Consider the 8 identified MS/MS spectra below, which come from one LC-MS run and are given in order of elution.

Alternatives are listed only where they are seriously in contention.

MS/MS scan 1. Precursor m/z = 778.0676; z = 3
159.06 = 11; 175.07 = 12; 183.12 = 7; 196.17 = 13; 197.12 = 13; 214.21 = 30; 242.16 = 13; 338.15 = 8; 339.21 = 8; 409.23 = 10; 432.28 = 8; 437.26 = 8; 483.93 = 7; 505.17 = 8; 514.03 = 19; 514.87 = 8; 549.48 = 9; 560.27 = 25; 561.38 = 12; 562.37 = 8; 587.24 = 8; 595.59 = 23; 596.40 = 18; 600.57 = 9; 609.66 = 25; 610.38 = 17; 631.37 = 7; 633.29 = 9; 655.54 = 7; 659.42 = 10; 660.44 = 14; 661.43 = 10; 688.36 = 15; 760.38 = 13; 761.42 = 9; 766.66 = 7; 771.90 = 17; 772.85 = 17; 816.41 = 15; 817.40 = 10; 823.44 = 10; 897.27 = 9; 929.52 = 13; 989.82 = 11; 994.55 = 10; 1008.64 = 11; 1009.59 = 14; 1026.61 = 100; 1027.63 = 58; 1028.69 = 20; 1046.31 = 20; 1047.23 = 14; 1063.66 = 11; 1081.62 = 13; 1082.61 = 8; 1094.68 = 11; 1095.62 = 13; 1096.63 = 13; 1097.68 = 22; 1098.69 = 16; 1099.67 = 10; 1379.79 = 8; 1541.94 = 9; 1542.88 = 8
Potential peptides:
#1 QILADHLYGSHAPLQQQQER	0.99
Formula: C101H158N32O32; Order not fixed by the main ion series: Q1-I2, A4-H11, Q18-E19
Annotation:
mz,ion
1026.61,y8
1027.63,y8 iso1
214.21,a2
560.27,y4
1097.68,y9
1046.31,y18²⁺
514.03,y8²⁺
688.36,y5
816.41,y6
660.44,b6-H2O or y17³⁺
1009.59,y8-NH3
929.52,y7
242.16,b2
175.07,y1
561.38,y4 iso1
1008.64,y8-H2O
989.82,y17²⁺
817.40,y6 iso1
994.55,b9-NH3
432.28,y3
338.15,b3-NH3

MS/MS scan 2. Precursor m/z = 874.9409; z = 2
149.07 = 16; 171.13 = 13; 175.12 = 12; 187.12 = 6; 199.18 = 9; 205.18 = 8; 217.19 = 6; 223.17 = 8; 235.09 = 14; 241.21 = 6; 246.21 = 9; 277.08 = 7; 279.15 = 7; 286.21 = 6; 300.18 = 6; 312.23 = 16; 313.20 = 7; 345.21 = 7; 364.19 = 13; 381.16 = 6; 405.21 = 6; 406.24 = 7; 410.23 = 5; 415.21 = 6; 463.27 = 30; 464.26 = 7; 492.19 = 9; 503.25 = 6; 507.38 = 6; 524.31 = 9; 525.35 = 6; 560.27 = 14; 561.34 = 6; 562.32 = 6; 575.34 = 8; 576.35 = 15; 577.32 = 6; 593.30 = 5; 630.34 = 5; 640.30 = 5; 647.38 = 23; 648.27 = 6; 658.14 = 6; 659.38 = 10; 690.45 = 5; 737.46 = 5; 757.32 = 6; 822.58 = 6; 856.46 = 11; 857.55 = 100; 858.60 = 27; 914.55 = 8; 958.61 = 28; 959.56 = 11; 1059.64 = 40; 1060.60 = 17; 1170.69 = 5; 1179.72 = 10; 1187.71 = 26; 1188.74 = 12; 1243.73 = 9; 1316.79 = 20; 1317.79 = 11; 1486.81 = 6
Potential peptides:
#1 VVSM[Oxidation]EQTTPIALGC[Carbamidomethyl]AR	0.99
Formula: C72H125N21O25S2; Order not fixed by the main ion series: P9-I10
Annotation:
mz,ion
857.55,y8
1059.64,y10
463.27,y4
958.61,y9
858.60,y8 iso1
1187.71,y11
647.38,y6
1316.79,y12
1060.60,y10 iso1
576.35,y5
171.13,a2
1188.74,y11 iso1
175.12,y1
959.56,y9 iso1
1317.79,y12 iso1
246.21,y2
199.18,b2
464.26,y4 iso1
406.24,y3
648.27,y6 iso1
286.21,b3
1486.81,b14-NH3
415.21,b4-H2O
562.32,b5
405.21,a4
577.32,y5 iso1
690.45,b6
630.34,y6-NH3
1170.69,y11-NH3

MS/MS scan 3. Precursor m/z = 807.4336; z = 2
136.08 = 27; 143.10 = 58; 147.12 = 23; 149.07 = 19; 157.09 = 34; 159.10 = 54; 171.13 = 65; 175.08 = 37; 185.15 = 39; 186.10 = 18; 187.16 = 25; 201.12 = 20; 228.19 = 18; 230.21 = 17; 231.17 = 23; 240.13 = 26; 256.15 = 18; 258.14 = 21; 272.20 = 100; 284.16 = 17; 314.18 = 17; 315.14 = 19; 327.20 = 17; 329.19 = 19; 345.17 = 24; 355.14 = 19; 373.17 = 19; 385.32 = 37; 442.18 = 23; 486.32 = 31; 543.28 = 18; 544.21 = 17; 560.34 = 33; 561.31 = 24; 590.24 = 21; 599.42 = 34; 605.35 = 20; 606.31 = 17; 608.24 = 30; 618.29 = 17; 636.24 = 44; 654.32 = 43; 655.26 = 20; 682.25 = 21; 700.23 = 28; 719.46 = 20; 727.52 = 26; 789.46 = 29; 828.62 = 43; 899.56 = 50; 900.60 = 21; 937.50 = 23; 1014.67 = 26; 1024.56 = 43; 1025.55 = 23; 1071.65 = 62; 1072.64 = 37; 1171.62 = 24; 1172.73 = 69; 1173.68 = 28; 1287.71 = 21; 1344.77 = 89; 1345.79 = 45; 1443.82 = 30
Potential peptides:
#1 AVVGDTGDATQLTIPR	0.99
Formula: C68H116N20O25; Order not fixed by the main ion series: A1-V2
Annotation:
mz,ion
272.20,y2
1344.77,y13
1172.73,y11
171.13,b2
1071.65,y10
143.10,a2
899.56,y8
1345.79,y13 iso1
828.62,y7
1072.64,y10 iso1
175.08,y1
385.32,y3
599.42,y5
157.09,y1-H2O
486.32,y4
1443.82,y14
1173.68,y11 iso1
727.52,y6
1014.67,y9
442.18,b5
1287.71,y12
900.60,y8 iso1
543.28,b6
327.20,b4

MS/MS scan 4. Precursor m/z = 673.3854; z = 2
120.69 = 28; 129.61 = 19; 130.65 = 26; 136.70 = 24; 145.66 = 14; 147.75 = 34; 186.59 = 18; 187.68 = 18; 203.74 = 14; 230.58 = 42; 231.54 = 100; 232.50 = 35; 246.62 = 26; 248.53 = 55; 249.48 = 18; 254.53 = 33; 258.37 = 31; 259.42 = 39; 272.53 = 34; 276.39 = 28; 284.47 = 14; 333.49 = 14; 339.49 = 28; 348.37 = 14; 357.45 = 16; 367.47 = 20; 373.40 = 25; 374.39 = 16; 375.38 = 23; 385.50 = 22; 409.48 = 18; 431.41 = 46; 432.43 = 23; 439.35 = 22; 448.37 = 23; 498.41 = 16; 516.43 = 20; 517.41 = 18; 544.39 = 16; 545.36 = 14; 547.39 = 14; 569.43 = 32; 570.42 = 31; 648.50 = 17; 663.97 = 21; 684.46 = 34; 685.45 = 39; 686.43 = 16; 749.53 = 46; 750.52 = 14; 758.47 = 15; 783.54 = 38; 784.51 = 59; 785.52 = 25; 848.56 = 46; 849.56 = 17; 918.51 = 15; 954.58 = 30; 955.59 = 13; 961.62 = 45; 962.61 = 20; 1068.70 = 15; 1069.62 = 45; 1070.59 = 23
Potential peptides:
#1 LGTILVTTVDDAK	0.99
Formula: C59H104N14O21; Order not fixed by the main ion series: L1-I4, D11-K13
Annotation:
mz,ion
749.53,y7
848.56,y8
961.62,y9
448.37,y4
375.38,y7²⁺
385.50,b4
962.61,y9 iso1
367.47,b4-H2O
849.56,y8 iso1
648.50,y6
357.45,a4
498.41,b5
750.52,y7 iso1
547.39,y5
333.49,y3

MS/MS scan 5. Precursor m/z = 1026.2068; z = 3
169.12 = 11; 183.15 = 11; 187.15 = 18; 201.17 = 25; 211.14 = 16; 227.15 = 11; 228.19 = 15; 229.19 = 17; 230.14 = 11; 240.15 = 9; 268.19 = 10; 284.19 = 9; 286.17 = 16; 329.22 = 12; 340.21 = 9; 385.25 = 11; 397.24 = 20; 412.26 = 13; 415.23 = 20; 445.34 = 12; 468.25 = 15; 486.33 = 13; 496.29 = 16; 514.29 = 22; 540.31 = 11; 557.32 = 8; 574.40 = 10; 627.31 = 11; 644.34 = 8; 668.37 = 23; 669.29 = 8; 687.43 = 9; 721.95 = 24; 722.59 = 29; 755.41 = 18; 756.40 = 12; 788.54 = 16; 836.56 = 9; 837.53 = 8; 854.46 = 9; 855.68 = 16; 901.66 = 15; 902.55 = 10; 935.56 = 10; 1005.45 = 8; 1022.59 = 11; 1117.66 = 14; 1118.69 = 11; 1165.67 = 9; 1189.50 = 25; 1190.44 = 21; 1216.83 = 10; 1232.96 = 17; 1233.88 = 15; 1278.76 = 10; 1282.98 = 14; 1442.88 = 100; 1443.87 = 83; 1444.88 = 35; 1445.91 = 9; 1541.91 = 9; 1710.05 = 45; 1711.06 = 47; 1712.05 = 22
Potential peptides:
#1 EVEGVVSPADQQQPAVPEVTDITLEAARK	0.99
Formula: C132H218N36O48; Order not fixed by the main ion series: E1-V2, E3-G4, P8-Q13, P14-A15, P17-E18, T20-D21, A26-K29
Annotation:
mz,ion
1442.88,y13
1443.87,y13 iso1
1711.06,y16 iso1
1710.05,y16
1189.50,y22²⁺
201.17,a2
721.95,y13²⁺
514.29,b5
415.23,b4
397.24,b4-H2O
1232.96,y23²⁺
229.19,b2
496.29,b5-H2O
788.54,y7
855.68,y16²⁺
211.14,b2-H2O
901.66,y8
1117.66,y10
486.33,a5
445.34,y4
1118.69,y10 iso1
574.40,y5
902.55,y8 iso1
1216.83,y11
687.43,y6
1541.91,y14
340.21,b3-H2O

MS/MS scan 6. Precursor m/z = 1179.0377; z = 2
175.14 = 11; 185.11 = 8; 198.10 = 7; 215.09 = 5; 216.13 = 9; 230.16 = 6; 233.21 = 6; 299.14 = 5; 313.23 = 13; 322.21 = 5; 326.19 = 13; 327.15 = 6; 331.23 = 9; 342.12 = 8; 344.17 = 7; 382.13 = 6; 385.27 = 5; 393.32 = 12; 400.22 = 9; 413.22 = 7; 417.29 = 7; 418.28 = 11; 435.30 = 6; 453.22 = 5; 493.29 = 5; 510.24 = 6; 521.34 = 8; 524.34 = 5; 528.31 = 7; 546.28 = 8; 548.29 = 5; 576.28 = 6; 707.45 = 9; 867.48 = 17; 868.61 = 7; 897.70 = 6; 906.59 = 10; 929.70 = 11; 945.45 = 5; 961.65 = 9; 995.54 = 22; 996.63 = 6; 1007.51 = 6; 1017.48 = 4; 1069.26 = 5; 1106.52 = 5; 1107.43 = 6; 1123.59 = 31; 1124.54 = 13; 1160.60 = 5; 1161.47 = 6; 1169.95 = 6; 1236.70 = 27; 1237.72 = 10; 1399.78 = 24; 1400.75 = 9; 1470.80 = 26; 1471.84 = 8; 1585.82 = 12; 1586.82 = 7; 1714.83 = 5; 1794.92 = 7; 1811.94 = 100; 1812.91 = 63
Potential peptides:
#1 TTQSQPEDAYLQQC[Carbamidomethyl]WQAFR	0.99
Formula: C102H149N29O34S; Order not fixed by the main ion series: T1-Q3, F18-R19
Annotation:
mz,ion
1811.94,y14
1812.91,y14 iso1
1123.59,y8
1236.70,y9
1470.80,y11
1399.78,y10
995.54,y7
867.48,y6
313.23,b3-H2O
1124.54,y8 iso1
393.32,y3
1585.82,y12
175.14,y1 or a2
418.28,b4
1237.72,y9 iso1
906.59,y14²⁺
961.65,y15-H2O²⁺
707.45,y5
331.23,b3
1400.75,y10 iso1
400.22,b4-H2O
1471.84,y11 iso1
185.11,b2-H2O
521.34,y4
546.28,b5
868.61,y6 iso1
1794.92,y14-NH3
528.31,b5-H2O
1586.82,y12 iso1
996.63,y7 iso1
322.21,y2
1714.83,y13
1106.52,y8-NH3

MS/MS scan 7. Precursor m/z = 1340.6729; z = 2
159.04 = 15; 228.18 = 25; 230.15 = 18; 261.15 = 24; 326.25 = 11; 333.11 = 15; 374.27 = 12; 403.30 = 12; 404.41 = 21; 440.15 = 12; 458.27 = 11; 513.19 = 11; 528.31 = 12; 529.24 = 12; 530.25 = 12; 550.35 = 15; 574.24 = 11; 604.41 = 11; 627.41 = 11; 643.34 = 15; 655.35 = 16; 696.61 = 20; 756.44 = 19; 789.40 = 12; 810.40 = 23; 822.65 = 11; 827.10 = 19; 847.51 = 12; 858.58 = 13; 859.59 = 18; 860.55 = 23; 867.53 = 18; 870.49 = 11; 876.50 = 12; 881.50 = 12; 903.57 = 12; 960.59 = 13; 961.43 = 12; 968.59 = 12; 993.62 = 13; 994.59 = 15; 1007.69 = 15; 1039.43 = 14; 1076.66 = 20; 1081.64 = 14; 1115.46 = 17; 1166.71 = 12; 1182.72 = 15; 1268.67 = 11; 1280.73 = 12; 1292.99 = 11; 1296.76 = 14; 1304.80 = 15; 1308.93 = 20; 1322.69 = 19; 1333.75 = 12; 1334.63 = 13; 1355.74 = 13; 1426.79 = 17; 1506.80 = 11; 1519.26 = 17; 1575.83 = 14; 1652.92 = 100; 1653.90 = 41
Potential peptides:
#1 GLFSSYPYIPEASTGAASAGGPAGPNIK	0.90
Formula: C121H182N30O39; Order not fixed by the main ion series: G1-Y6, P7-I9, P10-E11, T14-A17, P22-A23, G24-P25, N26-K28
Annotation:
mz,ion
1652.92,y19
1653.90,y19 iso1
810.40,y9
696.61,y7
827.10,y19²⁺
1426.79,y17
655.35,b6
1355.74,y16
374.27,y3
881.50,y10
968.59,y11
528.31,y5
627.41,a6
1268.67,y15

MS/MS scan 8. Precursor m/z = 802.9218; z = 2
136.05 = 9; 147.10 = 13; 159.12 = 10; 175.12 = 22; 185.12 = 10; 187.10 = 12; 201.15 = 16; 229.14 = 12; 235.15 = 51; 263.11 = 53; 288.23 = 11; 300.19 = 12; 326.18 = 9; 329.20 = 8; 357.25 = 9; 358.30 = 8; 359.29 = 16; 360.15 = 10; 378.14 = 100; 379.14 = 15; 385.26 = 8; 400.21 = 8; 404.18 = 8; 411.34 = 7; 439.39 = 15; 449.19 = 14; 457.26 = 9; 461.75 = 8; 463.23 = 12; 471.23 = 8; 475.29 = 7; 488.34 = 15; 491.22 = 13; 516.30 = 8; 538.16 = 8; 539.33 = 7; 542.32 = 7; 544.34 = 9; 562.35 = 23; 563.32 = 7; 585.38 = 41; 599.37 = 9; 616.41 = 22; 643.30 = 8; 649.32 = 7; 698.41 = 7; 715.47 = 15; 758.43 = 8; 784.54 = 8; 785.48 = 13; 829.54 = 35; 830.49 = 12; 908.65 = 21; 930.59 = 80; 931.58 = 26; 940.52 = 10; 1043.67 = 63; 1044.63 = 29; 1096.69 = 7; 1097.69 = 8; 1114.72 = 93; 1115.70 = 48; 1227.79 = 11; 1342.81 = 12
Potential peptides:
#1 DFDIALTNVQEALR	0.99
Formula: C70H113N19O24; Order not fixed by the main ion series: D1-F2
Annotation:
mz,ion
378.14,b3
1114.72,y10
930.59,y8
1043.67,y9
263.11,b2
235.15,a2
1115.70,y10 iso1
829.54,y7
1044.63,y9 iso1
931.58,y8 iso1
562.35,b5
175.12,y1
616.41,y5
359.29,y3
488.34,y4
379.14,b3 iso1
715.47,y6
491.22,b4
1342.81,y12
463.23,a4
830.49,y7 iso1
288.23,y2
1227.79,y11
599.37,y5-NH3
544.34,b5-H2O
1097.69,y10-NH3
758.43,b7-H2O
471.23,y4-NH3
563.32,b5 iso1
1096.69,y10-H2O
698.41,y6-NH3

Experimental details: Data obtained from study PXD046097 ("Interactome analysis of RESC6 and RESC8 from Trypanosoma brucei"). Sample species: Trypanosoma brucei. The sample: strain: procyclic form 29-13; material: mitochondrial extract; extract: streptavidin pulldown of biotinylated proteins; genotype: RESC8-TurboID, RESC14 RNAi. Protease for the digest: trypsin. Fragmentation was carried out by HCD, with Orbitrap Fusion Lumos as the instrument. Fragment m/z values are accurate only to about 0.5.